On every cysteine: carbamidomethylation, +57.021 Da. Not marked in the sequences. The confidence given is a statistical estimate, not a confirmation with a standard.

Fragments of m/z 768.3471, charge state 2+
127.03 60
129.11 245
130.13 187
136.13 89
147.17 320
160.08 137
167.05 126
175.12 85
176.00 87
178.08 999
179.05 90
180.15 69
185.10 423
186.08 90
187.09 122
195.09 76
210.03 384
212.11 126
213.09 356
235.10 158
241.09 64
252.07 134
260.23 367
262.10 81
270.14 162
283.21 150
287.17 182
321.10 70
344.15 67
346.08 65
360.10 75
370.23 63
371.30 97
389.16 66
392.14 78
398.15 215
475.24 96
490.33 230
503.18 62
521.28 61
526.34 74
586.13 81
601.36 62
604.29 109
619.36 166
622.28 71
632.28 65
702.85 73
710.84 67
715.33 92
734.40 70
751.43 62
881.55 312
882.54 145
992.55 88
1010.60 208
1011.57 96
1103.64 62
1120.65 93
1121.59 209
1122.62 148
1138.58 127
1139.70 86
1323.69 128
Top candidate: DPGQQEN(deam)FETELK (confidence 95%)
PTMs: deamidation on N7 | Monoisotopic mass: 1534.6787 Da | Precursor mass error: +0.6 ppm | Intensity explained: 51% | Bond coverage: 11 of 12 | Measured neutral mass: 1534.680 Da | Order taken from the database: N7-F8
Annotation: y1 (147.17), y2 (260.23), y3 (389.16), y4 (490.33), y5 (619.36), y7 (881.55), y8 (1010.60), y9 (1138.58), y11 (1323.69), y12(2+) (710.84), b2 (213.09), b3 (270.14), b4 (398.15), b5 (526.34), y1-H2O (129.11), y3-H2O (371.30), y5-H2O (601.36), y8-H2O (992.55), y9-H2O (1120.65), y9-NH3 (1121.59), b2-H2O (195.09), b3-H2O (252.07), a2 (185.10), a4 (370.23), y7 13C (882.54), y8 13C (1011.57), y9-NH3 13C (1122.62), y9 13C (1139.70)

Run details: Proteolysis: trypsin. Fragmentation used: HCD. Fragment tolerance: 0.5 m/z.